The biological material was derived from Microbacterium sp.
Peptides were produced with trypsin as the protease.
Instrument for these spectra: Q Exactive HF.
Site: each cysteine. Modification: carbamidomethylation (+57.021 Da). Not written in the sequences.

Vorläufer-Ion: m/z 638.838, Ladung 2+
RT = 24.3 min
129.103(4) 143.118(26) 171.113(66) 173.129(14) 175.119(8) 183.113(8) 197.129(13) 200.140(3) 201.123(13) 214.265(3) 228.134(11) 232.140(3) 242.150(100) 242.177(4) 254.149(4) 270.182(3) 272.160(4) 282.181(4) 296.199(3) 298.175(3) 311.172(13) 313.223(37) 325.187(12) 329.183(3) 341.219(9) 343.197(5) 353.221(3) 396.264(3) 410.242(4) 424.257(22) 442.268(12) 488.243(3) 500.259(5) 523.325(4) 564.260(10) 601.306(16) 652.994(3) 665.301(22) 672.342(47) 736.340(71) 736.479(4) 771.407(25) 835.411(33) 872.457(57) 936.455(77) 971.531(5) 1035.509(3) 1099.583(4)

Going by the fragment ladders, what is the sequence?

Precursor m/z 638.838 at 2+ works out to 1275.661 Da neutral mass.

y series, reading in from the C-terminus, initial value water plus a proton (19.018):
y1 175.119: +156.101 = R
y2 232.140: +57.021 = G
y? 564.260: +332.120 = an unassigned stretch
y? 665.301: +101.041 = T
y? 736.340: +71.039 = A
y? 835.411: +99.071 = V
y? 936.455: +101.044 = T
Last y -> MH+ (whole peptide): 340.21 = an unassigned stretch

b series, N-terminal end first, starting from the mass of a proton (1.007):
b2 171.113: +170.106 = a mass that would fit A + V, or G + L/I
b3 242.150: +71.037 = A
b4 341.219: +99.069 = V
b5 442.268: +101.049 = T

Partial sequence: <170.106>AVTVAT<332.120>GR.

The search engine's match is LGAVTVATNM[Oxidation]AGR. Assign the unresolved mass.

The gap of 170.106 is LG, calculated 170.106.
The gap of 332.120 is NM[Oxidation]A, calculated 332.115.
The whole peptide comes to 1275.661 Da, against 1275.661 measured.

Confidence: 0.99
Assignments: 143.118 a2, 171.113 b2, 173.129 internal-VT-CO, 175.119 y1, 183.113 internal-VT-H2O, 201.123 internal-VT, 228.134 internal-GAV, 232.140 y2, 242.150 b3, 254.149 internal-AVT-H2O, 272.160 internal-AVT, 313.223 a4, 329.183 internal-GAVT, 341.219 b4, 424.257 b5-H2O, 442.268 b5, 500.259 y5-CH4SO, 523.325 b6-H2O, 564.260 y5, 601.306 y6-CH4SO, 665.301 y6, 672.342 y7-CH4SO, 736.340 y7, 771.407 y8-CH4SO, 835.411 y8, 872.457 y9-CH4SO, 936.455 y9, 971.531 y10-CH4SO, 1099.583 y12-CH4SO